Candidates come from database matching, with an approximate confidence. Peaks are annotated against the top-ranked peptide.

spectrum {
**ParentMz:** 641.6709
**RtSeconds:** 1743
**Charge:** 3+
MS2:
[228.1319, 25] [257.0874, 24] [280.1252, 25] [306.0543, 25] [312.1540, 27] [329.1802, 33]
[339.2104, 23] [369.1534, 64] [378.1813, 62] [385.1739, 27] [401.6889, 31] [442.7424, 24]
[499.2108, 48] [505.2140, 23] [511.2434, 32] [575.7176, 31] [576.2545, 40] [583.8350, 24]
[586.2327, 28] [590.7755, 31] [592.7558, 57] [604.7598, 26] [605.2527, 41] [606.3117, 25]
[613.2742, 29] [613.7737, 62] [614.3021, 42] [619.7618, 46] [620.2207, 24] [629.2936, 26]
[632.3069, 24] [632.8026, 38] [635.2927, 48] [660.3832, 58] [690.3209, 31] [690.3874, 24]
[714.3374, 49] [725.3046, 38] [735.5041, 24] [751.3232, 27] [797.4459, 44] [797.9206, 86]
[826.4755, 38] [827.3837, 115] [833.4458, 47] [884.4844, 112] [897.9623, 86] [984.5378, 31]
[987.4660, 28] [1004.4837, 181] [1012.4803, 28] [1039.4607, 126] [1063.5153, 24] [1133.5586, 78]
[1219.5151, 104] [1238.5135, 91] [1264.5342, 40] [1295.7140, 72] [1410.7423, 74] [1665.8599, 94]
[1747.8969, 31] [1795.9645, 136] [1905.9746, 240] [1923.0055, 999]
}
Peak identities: y_5 = 660.3832, y_6 = 797.4459, y_7 = 884.4844, y_7^2 = 442.7424, y_11 = 1295.7140, y_12 = 1410.7423, y_14^2 = 797.9206, y_15 = 1665.8599, y_15^2 = 833.4458, y_16^2 = 897.9623, b_3 = 329.1802, b_8 = 827.3837, b_3-NH3 = 312.1540, prec = 1923.0055, internal EAPS = 385.1739, internal PSDAQ = 499.2108
Sequence: KEAPSDAQIVSHQLMLR, 0.99
Mods: none | Formula: C82H139N25O26S | Calculated mass: 1922.0044 Da | Share of listed intensity explained: 45% | Cleavages seen: 9 of 16 | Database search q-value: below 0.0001 | Protein match: Proline--tRNA ligase (proS, B8GWT1) | Position in protein: 12-28

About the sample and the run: Sample organism: Caulobacter vibrioides NA1000. The sample: strain: NA1000; medium: PYE. The protease here was trypsin. Tandem mass spectra were obtained on timsTOF Pro.